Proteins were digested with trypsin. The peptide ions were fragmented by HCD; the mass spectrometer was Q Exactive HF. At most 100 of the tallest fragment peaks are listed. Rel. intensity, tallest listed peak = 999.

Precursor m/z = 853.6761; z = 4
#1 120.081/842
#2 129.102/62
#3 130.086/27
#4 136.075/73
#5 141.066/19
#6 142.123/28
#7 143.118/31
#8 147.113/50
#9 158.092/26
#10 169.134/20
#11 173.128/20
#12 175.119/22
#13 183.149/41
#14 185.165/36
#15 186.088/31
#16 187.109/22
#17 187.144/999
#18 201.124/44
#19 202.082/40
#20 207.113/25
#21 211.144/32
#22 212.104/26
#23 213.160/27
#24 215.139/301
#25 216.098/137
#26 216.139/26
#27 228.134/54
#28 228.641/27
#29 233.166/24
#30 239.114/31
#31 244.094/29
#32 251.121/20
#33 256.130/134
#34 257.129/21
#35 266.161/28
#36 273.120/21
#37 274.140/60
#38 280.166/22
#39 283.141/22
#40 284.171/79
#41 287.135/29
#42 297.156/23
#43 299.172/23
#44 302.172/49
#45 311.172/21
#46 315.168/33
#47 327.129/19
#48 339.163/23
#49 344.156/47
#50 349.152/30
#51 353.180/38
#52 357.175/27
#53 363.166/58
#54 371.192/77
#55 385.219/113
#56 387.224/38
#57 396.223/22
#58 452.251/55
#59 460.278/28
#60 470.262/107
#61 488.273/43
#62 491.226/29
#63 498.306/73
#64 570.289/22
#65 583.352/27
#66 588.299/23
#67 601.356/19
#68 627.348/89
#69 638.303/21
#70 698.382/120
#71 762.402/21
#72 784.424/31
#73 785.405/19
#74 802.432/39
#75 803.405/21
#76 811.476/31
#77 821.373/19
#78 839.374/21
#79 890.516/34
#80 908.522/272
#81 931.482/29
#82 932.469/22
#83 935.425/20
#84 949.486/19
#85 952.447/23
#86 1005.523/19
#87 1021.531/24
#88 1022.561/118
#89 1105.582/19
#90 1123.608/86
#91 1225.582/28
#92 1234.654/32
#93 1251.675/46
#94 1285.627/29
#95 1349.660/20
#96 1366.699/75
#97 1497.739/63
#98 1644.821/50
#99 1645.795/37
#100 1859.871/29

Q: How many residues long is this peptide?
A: Its length is 31 residues.

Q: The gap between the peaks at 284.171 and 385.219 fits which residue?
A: The observed gap, 101.048, agrees with the residue mass of threonine (T), 101.048.

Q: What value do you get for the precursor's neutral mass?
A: 3410.675 Da, found by subtracting 1.00728 from the m/z and multiplying the difference by 4.

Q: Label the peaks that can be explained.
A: 120.081 -> imm(F), 129.102 -> y1-H2O, 130.086 -> y1-NH3, 147.113 -> y1, 158.092 -> NA-CO internal, 173.128 -> IS-CO internal, 183.149 -> PL-CO internal, 185.165 -> VI-CO internal, 186.088 -> NA internal, 187.109 -> SV internal, 187.144 -> a2, 201.124 -> IS internal, 202.082 -> NS internal, 211.144 -> PL internal, 212.104 -> NP internal, 213.160 -> VI internal, 215.139 -> b2, 216.098 -> TN internal, 228.134 -> IN internal, 239.114 -> TH internal, 244.094 -> DQ internal, 256.130 -> SSV-H2O internal, 266.161 -> y2-H2O, 273.120 -> GTN internal, 274.140 -> SSV internal, 284.171 -> y2, 287.135 -> TNA internal, 297.156 -> INS-H2O internal, 299.172 -> NAL internal, 302.172 -> b3, 315.168 -> INS internal, 344.156 -> QTN internal, 349.152 -> NSF internal, 363.166 -> SQF internal, 371.192 -> b4-H2O, 385.219 -> y3, 387.224 -> ISSV internal, 396.223 -> NPLA internal, 460.278 -> a5, 470.262 -> b5-H2O, 488.273 -> b5, 498.306 -> y4, 583.352 -> b6-H2O, 601.356 -> b6, 627.348 -> y5, 698.382 -> y6, 784.424 -> b8-H2O, 785.405 -> b8-NH3, 802.432 -> b8, 811.476 -> y7, 890.516 -> y8-H2O, 908.522 -> y8, 931.482 -> b9-H2O, 932.469 -> b9-NH3, 1022.561 -> y9, 1123.608 -> y10, 1234.654 -> y11-NH3, 1251.675 -> y11, 1349.660 -> y12-NH3, 1366.699 -> y12, 1497.739 -> y13, 1644.821 -> y14

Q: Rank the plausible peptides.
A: TISSVINSFFGTNALSQFMDQTNPLAEITHK
Reliability: 99%
Also possible: none